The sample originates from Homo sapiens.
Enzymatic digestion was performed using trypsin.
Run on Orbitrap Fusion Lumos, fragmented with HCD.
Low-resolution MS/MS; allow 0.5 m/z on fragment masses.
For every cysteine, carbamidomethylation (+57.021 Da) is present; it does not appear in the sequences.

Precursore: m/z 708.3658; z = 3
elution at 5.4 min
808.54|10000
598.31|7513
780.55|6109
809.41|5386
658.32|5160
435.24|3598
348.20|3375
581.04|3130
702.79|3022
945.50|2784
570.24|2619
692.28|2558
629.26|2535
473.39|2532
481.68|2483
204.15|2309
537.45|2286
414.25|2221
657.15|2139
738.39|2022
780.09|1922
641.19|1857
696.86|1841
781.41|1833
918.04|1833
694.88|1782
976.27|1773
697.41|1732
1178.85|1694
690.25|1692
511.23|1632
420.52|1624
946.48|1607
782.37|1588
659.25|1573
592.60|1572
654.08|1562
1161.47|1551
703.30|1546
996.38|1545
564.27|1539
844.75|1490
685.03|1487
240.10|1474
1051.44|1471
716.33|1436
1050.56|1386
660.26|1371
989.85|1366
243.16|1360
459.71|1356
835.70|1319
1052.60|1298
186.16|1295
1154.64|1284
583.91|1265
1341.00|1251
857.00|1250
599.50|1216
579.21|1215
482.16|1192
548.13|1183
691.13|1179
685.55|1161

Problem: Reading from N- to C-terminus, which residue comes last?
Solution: It is lysine (K).

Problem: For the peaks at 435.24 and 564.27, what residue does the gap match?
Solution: gap=129.03; residue=glutamate (E); residue mass=129.04

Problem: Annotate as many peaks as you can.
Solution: 186.16 -> y2-18, 204.15 -> y2, 243.16 -> b4^2, 348.20 -> y4, 414.25 -> b3, 435.24 -> y5, 473.39 -> b8^2, 537.45 -> b9^2, 564.27 -> y6, 581.04 -> y11-18^2, 598.31 -> b5, 599.50 -> b5+i, 658.32 -> y12^2, 692.28 -> y7, 716.33 -> b12^2, 780.55 -> b13^2, 808.54 -> b7, 809.41 -> b7+i, 945.50 -> b8, 946.48 -> b8+i, 1050.56 -> y10

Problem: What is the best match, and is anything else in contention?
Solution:
1) RQEALPLHQETKQESGSGK, very high

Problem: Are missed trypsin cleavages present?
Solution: missed=2; after R1 and K12.

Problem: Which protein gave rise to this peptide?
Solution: Kinectin (KTN1, Q86UP2), residues 190 to 208.